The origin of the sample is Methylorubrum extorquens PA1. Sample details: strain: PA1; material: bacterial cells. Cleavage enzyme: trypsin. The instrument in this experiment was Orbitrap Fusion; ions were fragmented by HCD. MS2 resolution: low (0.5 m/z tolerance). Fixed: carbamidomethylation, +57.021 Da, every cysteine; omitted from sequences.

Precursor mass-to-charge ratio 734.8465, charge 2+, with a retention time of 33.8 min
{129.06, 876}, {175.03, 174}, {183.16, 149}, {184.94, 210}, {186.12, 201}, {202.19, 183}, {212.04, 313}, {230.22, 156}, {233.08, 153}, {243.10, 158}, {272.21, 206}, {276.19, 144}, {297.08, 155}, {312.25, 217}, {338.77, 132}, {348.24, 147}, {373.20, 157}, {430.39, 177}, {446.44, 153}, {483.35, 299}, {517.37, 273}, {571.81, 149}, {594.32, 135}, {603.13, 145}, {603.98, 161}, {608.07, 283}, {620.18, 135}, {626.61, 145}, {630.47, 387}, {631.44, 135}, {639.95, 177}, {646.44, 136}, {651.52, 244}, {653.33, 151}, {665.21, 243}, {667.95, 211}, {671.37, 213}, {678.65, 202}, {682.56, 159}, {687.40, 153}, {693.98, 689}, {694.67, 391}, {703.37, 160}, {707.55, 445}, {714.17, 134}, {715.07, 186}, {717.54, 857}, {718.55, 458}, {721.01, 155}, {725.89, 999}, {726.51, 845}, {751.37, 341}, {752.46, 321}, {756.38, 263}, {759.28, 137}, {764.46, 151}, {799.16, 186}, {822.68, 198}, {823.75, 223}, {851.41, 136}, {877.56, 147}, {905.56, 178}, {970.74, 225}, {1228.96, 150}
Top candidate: QTVGNFASM[Oxidation]SASPR
Estimated probability: 0.99
Molecular formula: C60H97N19O22S; Monoisotopic mass: 1467.6776 Da; Bond coverage: 6 of 13; From protein: Tol-Pal system protein TolB (tolB, A0AAX3WHL1); Position in protein: 249-262; Residues the ladder does not order: Q1-T2, V3-A7, S8-M9, A11-S12
Ions assigned:
m/z 175.03: y1
m/z 202.19: a2
m/z 212.04: b2-H2O
m/z 230.22: b2
m/z 272.21: y2
m/z 312.25: b3-NH3
m/z 430.39: y4
m/z 483.35: b5-NH3
m/z 517.37: y5
m/z 630.47: b6-NH3
m/z 631.44: b6-NH3 iso1
m/z 646.44: y6-H2O
m/z 725.89: p-H2O 2+
m/z 751.37: y7